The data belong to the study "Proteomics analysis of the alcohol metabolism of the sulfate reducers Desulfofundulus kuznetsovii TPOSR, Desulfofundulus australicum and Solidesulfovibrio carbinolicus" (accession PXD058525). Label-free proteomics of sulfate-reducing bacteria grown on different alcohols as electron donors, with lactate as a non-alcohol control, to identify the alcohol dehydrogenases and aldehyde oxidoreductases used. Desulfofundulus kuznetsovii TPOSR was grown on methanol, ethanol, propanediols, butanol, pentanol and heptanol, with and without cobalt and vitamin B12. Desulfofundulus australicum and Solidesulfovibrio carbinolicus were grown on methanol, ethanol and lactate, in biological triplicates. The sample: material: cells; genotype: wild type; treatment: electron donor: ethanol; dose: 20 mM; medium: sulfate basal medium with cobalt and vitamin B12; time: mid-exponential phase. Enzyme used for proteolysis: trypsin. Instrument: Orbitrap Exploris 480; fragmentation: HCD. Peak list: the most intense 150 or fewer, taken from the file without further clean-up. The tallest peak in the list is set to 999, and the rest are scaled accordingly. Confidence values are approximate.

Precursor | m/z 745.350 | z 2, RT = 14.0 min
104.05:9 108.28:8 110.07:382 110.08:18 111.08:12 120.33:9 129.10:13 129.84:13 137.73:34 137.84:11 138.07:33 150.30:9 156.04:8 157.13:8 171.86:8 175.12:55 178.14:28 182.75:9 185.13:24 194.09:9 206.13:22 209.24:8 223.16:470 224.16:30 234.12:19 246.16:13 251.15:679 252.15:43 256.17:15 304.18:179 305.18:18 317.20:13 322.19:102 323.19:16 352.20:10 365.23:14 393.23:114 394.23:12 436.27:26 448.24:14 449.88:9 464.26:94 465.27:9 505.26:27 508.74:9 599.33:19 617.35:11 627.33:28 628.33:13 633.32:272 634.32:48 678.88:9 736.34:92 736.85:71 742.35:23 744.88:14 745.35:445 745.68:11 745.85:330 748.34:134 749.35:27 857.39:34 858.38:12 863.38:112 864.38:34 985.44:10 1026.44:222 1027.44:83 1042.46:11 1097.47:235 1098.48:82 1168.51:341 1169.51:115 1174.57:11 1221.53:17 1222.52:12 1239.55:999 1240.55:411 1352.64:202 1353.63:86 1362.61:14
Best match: HLAGGS[-18.0106]DGGPAFFM[+15.9949]K
Confidence: less likely
Precursor neutral mass: 1488.685 Da
Annotated peaks: 985.44 [y9], 1168.51 [y12], 1239.55 [y13], 1352.64 [y14], 251.15 [b2], 322.19 [b3], 505.26 [b6], 129.10 [y1-H2O], 1221.53 [y13-H2O], 304.18 [b3-H2O], 223.16 [a2], 736.34 [parent-H2O^2], 745.35 [parent^2], 157.13 [internal-LA-CO], 185.13 [internal-LA], 104.05 [imm. M], 110.07 [imm. H], 111.08 [imm. H isotope], 224.16 [a2 isotope], 252.15 [b2 isotope], 305.18 [b3-H2O isotope], 323.19 [b3 isotope], 736.85 [parent-H2O^2 isotope], 745.85 [parent^2 isotope], 1169.51 [y12 isotope], 1222.52 [y13-H2O isotope], 1240.55 [y13 isotope], 1353.63 [y14 isotope]